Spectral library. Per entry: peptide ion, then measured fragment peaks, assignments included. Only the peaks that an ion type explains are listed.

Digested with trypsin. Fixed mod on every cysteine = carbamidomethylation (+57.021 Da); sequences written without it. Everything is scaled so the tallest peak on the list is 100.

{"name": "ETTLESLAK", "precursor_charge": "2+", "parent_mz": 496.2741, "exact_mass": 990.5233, "mz": [331.234,418.267,547.312,660.393,761.448,862.488], "int": [12,63,100,60,28,10], "ann": ["y3","y4","y5","y6","y7","y8"]}
Certainty: very high